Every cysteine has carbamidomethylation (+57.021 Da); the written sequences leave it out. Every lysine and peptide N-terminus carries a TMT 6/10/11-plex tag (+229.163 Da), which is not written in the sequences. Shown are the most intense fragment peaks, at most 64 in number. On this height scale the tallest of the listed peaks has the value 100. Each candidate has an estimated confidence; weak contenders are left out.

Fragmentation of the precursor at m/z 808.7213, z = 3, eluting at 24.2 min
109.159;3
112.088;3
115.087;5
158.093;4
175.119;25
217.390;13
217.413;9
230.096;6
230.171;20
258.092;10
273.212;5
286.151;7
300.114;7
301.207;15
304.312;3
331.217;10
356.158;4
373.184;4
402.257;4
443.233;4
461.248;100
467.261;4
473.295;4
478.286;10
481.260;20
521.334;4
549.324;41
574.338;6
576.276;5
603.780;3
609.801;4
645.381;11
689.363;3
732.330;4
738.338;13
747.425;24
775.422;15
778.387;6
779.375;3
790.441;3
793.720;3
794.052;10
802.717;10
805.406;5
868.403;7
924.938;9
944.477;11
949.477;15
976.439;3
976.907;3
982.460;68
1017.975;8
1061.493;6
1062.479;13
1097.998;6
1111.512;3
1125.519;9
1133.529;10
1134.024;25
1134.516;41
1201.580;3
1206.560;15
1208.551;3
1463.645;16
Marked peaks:
ion	m/z
y1 +R	175.119
y4 +ASQ	461.248
y5 +D	576.276
y6 +I	689.363
y8 +PY	949.477
y10 +PC	1206.560
y10^2	603.780
y12 +PC	1463.645
y12^2	732.330
y16^2	976.439
y18^2 +TA	1062.479
b1 +A	301.207
b2 +T	402.257
b3 +A	473.295
b4 +T	574.338
b5 +A	645.381
b6 +C	805.406
b7^2 +R	481.260
b9^2 +PC	609.801
b11^2 +PC	738.338
b13^2 +PY	868.403
b14^2 +I	924.938
b15^2 +D	982.460
b16^2 +A	1017.975
b17^2 +S	1061.493
b18^2 +Q	1125.519
y1-NH3	158.093
y2-NH3	286.151
y3-NH3	373.184
y4-H2O	443.233
b7-NH3	944.477
b9-NH3	1201.580
a1	273.212
parent-H2O^3	802.717
int PC-CO	230.096
int PC	258.092
imm. R-NH3	112.088
intact tag	230.171
Best candidate: ATATACRPCPCPYIDASQR
P(correct): 99%
PTMs: only the fixed ones | Monoisotopic mass: 2423.1347 Da | Error: +3.0 ppm | Matched intensity: 64% | Backbone bonds with an ion: 15 of 18 | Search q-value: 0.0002 | Organism: Rattus norvegicus | Neutral mass: 2423.142 Da | Order not shown by the fragments: P8-C9, P10-C11, P12-Y13

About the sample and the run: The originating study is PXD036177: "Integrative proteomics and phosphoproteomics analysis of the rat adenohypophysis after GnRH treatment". Sample origin: Rattus norvegicus. Recorded for this sample: material: adenohypophysis; multiplexed conditions: negative control and GnRH (gonadorelin) treated. The digesting enzyme was trypsin. Instrument: Q Exactive HF (fragmentation by HCD).